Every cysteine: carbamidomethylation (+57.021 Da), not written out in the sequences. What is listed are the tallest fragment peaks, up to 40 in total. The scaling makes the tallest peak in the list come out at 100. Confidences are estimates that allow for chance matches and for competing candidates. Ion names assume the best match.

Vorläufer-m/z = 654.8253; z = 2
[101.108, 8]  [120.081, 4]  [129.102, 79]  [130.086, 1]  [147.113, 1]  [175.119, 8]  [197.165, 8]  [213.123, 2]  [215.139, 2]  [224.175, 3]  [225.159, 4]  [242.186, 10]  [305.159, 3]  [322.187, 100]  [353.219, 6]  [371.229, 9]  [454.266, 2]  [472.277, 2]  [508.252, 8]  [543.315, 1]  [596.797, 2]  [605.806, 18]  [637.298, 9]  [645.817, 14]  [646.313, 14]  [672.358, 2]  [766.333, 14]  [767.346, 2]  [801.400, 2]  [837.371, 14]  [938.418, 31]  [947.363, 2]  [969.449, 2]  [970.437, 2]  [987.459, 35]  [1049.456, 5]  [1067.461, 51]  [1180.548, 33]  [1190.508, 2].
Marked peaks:
175.12 → y1
322.19 → y2
508.25 → y4
637.30 → y5
766.33 → y6
837.37 → y7
938.42 → y8
1067.46 → y9
1180.55 → y10
242.19 → b2
371.23 → b3
472.28 → b4
543.32 → b5
672.36 → b6
801.40 → b7
987.46 → b9
305.16 → y2-NH3
1049.46 → y9-H2O
224.18 → b2-H2O
225.16 → b2-NH3
353.22 → b3-H2O
454.27 → b4-H2O
969.45 → b9-H2O
970.44 → b9-NH3
101.11 → a1
645.82 → prec-H2O^2
646.31 → prec-NH3^2
120.08 → F immonium
Peptide: KLETAEEADFR [99%]
Formula: C56H89N15O21 | Intensity explained: 77% | Cleavages seen: 9 of 10 | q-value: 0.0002 | Precursor neutral mass: 1307.636 Da | Order not fixed by the main ion series: A8-D9

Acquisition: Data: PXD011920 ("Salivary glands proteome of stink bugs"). Comparative proteomics of salivary glands from two phytophagous stink bugs, the invasive brown marmorated stink bug and the native southern green stink bug, to characterise salivary proteins potentially involved in plant-insect interactions. Salivary glands were dissected from mature females of each species and analysed by LC-MS/MS. Experimental condition: material: salivary glands (mature females); extract: soluble protein, trypsin digest. Digestion was done with trypsin. The instrument used was Q Exactive Plus.